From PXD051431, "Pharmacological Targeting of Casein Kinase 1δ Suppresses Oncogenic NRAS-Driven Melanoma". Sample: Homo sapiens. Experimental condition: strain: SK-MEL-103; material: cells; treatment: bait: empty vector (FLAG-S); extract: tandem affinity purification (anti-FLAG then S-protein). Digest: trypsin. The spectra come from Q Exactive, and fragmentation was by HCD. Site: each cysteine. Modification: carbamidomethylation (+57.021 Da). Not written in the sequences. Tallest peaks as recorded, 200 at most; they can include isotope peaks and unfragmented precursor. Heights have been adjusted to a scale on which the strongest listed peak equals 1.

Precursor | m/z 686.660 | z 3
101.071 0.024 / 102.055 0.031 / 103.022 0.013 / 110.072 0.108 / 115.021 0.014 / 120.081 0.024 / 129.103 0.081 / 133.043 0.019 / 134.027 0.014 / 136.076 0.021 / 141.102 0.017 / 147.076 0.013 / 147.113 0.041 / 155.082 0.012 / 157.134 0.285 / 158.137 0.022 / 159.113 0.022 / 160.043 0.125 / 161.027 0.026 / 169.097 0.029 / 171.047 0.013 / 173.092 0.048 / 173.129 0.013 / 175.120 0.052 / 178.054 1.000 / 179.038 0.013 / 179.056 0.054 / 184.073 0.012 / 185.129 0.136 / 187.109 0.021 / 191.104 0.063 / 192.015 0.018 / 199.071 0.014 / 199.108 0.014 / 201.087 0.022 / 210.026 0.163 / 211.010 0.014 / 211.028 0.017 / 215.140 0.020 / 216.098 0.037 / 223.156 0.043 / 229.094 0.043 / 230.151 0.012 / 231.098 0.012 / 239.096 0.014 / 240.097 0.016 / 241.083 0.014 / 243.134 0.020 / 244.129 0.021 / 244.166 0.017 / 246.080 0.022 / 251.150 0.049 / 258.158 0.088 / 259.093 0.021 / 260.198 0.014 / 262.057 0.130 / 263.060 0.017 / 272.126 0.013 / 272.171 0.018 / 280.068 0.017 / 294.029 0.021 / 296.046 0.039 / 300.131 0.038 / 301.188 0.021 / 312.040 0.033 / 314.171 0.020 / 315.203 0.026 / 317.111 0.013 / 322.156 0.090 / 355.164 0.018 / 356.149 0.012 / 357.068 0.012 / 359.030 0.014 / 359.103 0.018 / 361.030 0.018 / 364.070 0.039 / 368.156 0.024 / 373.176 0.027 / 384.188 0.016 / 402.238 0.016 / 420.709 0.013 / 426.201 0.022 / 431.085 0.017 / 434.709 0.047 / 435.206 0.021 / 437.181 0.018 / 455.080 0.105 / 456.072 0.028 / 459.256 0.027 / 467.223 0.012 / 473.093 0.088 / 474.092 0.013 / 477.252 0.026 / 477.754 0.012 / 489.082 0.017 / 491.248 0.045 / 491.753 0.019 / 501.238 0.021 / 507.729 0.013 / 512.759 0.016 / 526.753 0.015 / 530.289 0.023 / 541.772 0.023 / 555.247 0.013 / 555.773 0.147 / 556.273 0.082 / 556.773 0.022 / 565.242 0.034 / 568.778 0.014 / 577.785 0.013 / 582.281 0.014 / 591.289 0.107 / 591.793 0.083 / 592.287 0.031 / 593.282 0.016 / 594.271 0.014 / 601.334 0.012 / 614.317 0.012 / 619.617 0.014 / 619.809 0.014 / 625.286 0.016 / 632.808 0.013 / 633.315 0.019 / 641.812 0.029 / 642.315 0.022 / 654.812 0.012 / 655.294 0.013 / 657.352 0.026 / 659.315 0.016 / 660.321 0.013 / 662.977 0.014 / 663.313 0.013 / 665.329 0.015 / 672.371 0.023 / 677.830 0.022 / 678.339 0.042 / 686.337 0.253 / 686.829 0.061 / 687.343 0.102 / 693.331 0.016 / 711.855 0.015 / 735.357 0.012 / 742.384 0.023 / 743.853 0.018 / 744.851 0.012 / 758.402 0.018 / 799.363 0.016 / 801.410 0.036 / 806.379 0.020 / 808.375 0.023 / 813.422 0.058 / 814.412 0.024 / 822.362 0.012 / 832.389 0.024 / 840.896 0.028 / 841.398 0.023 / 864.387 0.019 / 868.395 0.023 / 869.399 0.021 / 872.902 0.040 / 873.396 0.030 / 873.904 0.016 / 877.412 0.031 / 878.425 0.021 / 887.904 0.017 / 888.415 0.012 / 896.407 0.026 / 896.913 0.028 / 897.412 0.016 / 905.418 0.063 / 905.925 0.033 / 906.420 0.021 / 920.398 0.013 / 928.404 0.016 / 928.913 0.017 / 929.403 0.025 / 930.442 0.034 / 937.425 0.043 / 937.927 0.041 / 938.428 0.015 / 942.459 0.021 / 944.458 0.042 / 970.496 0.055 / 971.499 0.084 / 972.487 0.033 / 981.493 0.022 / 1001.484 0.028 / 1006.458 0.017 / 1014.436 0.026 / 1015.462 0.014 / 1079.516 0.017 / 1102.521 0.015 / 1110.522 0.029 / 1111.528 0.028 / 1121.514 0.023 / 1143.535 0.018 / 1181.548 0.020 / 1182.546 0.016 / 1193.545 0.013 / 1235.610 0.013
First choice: ALEEETKNHEAQIQDM[Oxidation]R, 99%
PTMs: oxidation on M16; Theoretical neutral mass: 2056.9484 Da; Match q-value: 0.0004; Protein's organism: Homo sapiens; Neutral mass: 2056.958 Da
Ion assignments:
* 101.071 = immonium Q
* 102.055 = immonium E
* 110.072 = immonium H
* 157.134 = a2+
* 158.137 = a2+ M+1
* 175.120 = y1+
* 185.129 = b2+
* 258.158 = y2-CH4SO+
* 314.171 = b3+
* 322.156 = y2+
* 437.181 = y3+
* 526.753 = b9++
* 565.242 = y4+
* 582.281 = b10-H2O++
* 591.289 = b10++
* 591.793 = b10++ M+1
* 625.286 = y15+++
* 655.294 = b6-H2O+
* 662.977 = y16+++
* 663.313 = y16+++ M+1
* 665.329 = prec-CH4SO+++
* 678.339 = y5+
* 693.331 = y11++
* 711.855 = y12-CH4SO++
* 735.357 = y12-NH3++
* 742.384 = y6-CH4SO+
* 743.853 = y12++
* 799.363 = y13-H2O++
* 801.410 = b7+
* 806.379 = y6+
* 808.375 = y13++
* 813.422 = y7-CH4SO+
* 864.387 = y14-NH3++
* 872.902 = y14++
* 873.396 = y14++ M+1
* 873.904 = y14++ M+2
* 877.412 = y7+
* 928.404 = y15-H2O++
* 928.913 = y15-H2O++ M+1
* 937.425 = y15++
* 937.927 = y15++ M+1
* 938.428 = y15++ M+2
* 1006.458 = y8+
* 1143.535 = y9+
* 1181.548 = b10+
* 1182.546 = b10+ M+1